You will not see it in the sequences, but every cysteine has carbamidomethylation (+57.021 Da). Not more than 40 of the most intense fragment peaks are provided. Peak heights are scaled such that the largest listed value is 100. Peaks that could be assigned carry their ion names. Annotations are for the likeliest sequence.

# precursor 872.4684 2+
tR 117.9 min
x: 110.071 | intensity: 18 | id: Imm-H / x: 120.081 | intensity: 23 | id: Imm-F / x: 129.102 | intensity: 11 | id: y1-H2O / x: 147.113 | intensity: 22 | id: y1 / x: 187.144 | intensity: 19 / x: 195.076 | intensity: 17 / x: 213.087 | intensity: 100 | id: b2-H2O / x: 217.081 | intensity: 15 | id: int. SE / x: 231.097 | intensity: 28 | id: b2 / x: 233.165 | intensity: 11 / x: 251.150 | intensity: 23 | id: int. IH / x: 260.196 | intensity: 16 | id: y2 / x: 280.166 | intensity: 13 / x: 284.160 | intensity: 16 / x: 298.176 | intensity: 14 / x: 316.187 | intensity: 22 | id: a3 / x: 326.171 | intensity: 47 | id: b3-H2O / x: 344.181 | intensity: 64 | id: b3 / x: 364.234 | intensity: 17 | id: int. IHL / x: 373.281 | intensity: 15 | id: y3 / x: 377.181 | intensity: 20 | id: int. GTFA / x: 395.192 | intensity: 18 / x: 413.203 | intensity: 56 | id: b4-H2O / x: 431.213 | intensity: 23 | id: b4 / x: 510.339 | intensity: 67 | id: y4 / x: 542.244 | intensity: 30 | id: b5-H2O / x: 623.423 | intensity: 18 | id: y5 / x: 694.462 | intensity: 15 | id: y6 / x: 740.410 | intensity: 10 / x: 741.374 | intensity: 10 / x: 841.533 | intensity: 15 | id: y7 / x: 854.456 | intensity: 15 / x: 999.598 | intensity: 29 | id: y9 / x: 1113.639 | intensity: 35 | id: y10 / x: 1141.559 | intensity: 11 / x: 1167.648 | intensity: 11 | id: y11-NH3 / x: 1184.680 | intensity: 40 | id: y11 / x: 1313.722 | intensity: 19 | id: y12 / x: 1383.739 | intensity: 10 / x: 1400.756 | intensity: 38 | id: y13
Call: [Acetyl]-STLSEANGTFAIHLLK
ID confidence: 0.99
Mods: acetylation on the N-terminus
Elemental formula: C78H126N20O25
Calculated monoisotopic mass: 1742.9203 Da
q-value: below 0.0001
From protein: R86 (Serpinb9b, Q9DAV6)
Position in protein: 2-17
Protein's organism: Mus musculus
Observed mass: 1742.922 Da
Stretches of unproven order: S1-T2, G8-T9

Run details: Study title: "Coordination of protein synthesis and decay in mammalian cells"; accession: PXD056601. Source species: Mus musculus. Digestion was done with trypsin. The mass spectrometer used was Orbitrap Exploris 480, with HCD as the fragmentation method.